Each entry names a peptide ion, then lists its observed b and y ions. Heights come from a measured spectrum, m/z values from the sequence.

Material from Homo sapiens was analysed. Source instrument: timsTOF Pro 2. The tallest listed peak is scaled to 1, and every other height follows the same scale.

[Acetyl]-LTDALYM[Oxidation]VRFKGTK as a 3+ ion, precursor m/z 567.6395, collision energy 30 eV
[
217.142(0.542) y4(2+)
418.261(0.229) y7(2+)
491.779(1.000) y8(2+)
573.310(0.633) y9(2+)
629.852(0.624) y10(2+)
665.371(0.431) y11(2+)
773.408(0.468) y13(2+)
982.550(0.449) y8
1145.614(0.349) y9
]

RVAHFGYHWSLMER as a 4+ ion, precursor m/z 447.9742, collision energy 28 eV
[
327.214(0.464) b3
435.202(0.536) y3
464.273(0.357) b4
548.286(0.179) y4
635.318(1.000) y5
1178.541(0.482) y9
]

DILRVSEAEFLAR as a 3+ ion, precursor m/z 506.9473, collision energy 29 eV
[
229.118(0.691) b2
318.179(1.000) y5(2+)
407.227(0.676) b7(2+)
418.219(0.162) y7(2+)
506.309(0.971) y4
589.320(0.162) y10(2+)
702.404(0.147) y12(2+)
]

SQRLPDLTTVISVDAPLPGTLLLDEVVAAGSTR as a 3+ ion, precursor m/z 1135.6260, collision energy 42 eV
[
363.199(0.245) y3
420.220(1.000) y4
485.283(0.404) b4
491.257(0.553) y5
556.309(0.245) b10(2+)
562.294(0.702) y6
612.851(0.245) b11(2+)
656.367(0.894) b12(2+)
661.363(0.415) y7
697.363(0.362) b6
760.431(0.117) y8
763.415(0.542) b14(2+)
798.933(0.106) b15(2+)
799.941(0.681) y16(2+)
810.447(0.128) b7
847.460(0.213) b16(2+)
889.474(0.372) y9
904.002(0.564) b17(2+)
905.009(0.936) y18(2+)
911.495(0.277) b8
940.528(0.106) y19(2+)
1004.501(0.404) y10
1031.563(0.660) b20(2+)
1088.105(0.564) b21(2+)
1111.611(0.458) b10
1117.585(0.415) y11
1144.647(0.128) b22(2+)
1197.168(0.117) y24(2+)
1201.189(0.298) b23(2+)
1224.695(0.319) b11
1230.669(0.394) y12
1258.702(0.128) b24(2+)
1323.224(0.724) b25(2+)
1372.758(0.170) b26(2+)
1410.795(0.627) b13
1422.292(0.500) b27(2+)
1444.801(0.106) y14
1457.810(0.415) b28(2+)
1493.329(0.149) b29(2+)
1501.822(0.106) y15
1525.822(0.138) b14
1596.859(0.277) b15
1598.875(0.117) y16
]

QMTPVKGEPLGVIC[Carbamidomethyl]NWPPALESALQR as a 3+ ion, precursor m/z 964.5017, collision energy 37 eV
[
260.106(0.323) b2
303.178(0.304) y2
361.154(0.510) b3
416.262(0.882) y3
541.304(0.951) y10(2+)
619.334(0.461) b12(2+)
634.343(0.598) y11(2+)
675.876(1.000) b13(2+)
703.373(0.108) y6
755.891(0.118) b14(2+)
816.457(0.431) y7
827.922(0.265) y14(2+)
871.434(0.225) b8
905.953(0.431) b16(2+)
905.967(0.539) y16(2+)
1081.571(0.579) b10
1081.600(0.647) y10
1095.066(0.235) b20(2+)
1138.593(0.284) b11
1267.679(0.235) y11
1350.745(0.098) b13
1381.722(0.098) y12
]

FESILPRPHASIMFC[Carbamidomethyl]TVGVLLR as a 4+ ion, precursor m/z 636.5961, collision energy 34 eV
[
277.118(0.057) b2
364.150(0.114) b3
401.287(0.171) y3
459.266(0.292) y8(2+)
477.234(0.320) b4
500.355(0.114) y4
539.296(0.183) b9(2+)
557.377(1.000) y5
590.318(0.166) b5
618.330(0.229) b11(2+)
656.445(0.314) y6
674.872(0.343) b12(2+)
740.392(0.354) b13(2+)
757.493(0.183) y7
813.927(0.131) b14(2+)
893.942(0.246) b15(2+)
917.524(0.120) y8
1064.592(0.274) y9
1077.584(0.143) b9
1348.737(0.069) b12
]

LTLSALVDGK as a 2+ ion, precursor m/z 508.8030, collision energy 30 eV
[
204.134(0.138) y2
215.139(0.121) b2
319.161(0.896) y3
415.255(0.084) b4
418.230(0.568) y4
486.292(0.081) b5
531.314(0.323) y5
602.351(0.357) y6
689.383(1.000) y7
802.467(0.130) y8
903.515(0.357) y9
]

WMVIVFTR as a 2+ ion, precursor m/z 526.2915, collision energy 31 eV
[
276.167(0.395) y2
318.127(0.408) b2
417.195(0.369) b3
423.235(0.357) y3
522.303(0.439) y4
635.388(0.561) y5
734.456(1.000) y6
865.496(0.248) y7
]